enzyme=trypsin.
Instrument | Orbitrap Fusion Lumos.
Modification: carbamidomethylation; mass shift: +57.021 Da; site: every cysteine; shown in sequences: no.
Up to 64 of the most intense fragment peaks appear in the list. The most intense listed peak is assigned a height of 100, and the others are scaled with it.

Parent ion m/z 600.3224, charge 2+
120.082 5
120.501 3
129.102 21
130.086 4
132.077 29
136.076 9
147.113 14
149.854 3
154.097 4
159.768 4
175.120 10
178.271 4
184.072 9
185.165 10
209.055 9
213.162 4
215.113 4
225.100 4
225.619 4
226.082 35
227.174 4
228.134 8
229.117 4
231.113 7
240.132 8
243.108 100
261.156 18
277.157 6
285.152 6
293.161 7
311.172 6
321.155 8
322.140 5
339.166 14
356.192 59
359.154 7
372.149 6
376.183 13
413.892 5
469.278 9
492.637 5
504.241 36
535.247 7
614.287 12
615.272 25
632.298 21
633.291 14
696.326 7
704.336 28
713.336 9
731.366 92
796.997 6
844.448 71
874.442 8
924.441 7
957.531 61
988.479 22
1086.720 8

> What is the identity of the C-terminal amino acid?
K, that is, lysine.

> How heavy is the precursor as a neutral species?
1198.630 Da. Working: subtract the proton mass 1.00728 from the m/z, then multiply by 2.

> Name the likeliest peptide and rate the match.
  NQLIVEGANNK | 99%

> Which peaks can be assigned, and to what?
  147.113 y1 +K
  261.156 y2 +N
  632.298 y6
  731.366 y7 +V
  844.448 y8 +I
  957.531 y9 +L
  243.108 b2 +NQ
  356.192 b3 +L
  469.278 b4 +I
  129.102 y1-H2O
  130.086 y1-NH3
  614.287 y6-H2O
  615.272 y6-NH3
  225.100 b2-H2O
  226.082 b2-NH3
  339.166 b3-NH3
  215.113 a2
  227.174 internal-LI
  229.117 internal-VE
  372.149 internal-EGAN

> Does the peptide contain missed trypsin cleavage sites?
Zero missed sites.

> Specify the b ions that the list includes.
b2, b3 and b4.

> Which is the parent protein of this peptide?
Dynein heavy chain ATP-binding dynein motor region domain-containing protein (g.1360, A0A1B6H514, Cuerna arida), residues 13 to 23.